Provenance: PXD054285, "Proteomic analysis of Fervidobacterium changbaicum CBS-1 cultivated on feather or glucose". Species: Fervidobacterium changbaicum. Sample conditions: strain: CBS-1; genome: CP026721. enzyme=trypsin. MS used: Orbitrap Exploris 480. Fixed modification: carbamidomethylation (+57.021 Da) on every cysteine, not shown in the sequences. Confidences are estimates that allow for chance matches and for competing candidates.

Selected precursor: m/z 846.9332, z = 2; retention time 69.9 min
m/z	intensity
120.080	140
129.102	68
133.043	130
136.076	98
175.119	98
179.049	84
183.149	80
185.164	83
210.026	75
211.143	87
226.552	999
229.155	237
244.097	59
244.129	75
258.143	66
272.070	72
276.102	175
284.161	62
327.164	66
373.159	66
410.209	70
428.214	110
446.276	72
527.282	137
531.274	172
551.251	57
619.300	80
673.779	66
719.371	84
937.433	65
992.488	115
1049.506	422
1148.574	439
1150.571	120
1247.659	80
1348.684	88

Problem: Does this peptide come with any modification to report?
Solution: No, none to report.

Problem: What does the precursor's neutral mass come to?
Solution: Taking the proton mass 1.00728 off the m/z and then multiplying by 2 gives 1691.852 Da.

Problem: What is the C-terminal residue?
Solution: The residue is arginine (R).

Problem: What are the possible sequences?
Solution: SGVTTVVGCLGTDGITR - firm, 99%

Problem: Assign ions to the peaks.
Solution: 133.043 is immonium C(cam), 175.119 is y1, 244.129 is b3, 258.143 is int(GVT), 327.164 is b4-H2O, 428.214 is b5-H2O, 446.276 is y4, 527.282 is b6-H2O, 719.371 is y7, 992.488 is y9, 1049.506 is y10, 1148.574 is y11, 1247.659 is y12, 1348.684 is y13

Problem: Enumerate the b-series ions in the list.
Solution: b3.

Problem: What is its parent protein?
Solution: Isoaspartyl dipeptidase (CBS1_05680, A0ABX5QS25), residues 88 to 104.

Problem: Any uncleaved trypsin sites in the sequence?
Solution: Missed sites: 0.